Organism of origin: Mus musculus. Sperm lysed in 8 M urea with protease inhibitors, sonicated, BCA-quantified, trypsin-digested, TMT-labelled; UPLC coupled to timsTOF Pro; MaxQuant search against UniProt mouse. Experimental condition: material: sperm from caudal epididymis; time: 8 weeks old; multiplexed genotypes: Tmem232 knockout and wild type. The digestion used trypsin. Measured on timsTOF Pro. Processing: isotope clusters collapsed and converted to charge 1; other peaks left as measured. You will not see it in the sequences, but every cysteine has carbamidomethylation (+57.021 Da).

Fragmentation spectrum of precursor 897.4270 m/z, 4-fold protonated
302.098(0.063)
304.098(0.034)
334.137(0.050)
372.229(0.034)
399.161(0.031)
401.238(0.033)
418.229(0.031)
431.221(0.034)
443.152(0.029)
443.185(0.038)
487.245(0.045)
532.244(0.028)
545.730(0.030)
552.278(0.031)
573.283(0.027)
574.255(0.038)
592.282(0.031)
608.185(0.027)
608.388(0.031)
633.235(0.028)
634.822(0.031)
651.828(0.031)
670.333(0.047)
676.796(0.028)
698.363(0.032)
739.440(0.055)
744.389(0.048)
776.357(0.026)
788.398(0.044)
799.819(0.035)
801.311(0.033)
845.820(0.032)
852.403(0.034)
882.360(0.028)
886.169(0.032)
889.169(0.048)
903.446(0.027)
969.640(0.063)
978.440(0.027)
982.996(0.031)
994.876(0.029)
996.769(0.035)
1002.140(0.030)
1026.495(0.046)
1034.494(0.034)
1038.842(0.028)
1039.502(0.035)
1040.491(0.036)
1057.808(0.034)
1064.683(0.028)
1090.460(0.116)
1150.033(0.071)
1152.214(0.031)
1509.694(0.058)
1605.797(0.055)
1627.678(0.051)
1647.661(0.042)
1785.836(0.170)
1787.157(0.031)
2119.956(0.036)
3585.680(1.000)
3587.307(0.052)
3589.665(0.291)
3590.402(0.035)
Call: N[Deamidated]GMAVIRPPGHHAQHNLMDGYCMFNHLAVAAR
Reliability: 35%
Observed mass: 3585.679 Da
Fragment matches:
304.098 b3
634.822 b12++
670.333 b13++
1039.502 b19++
1057.808 b28+++
1509.694 y13
2119.956 y18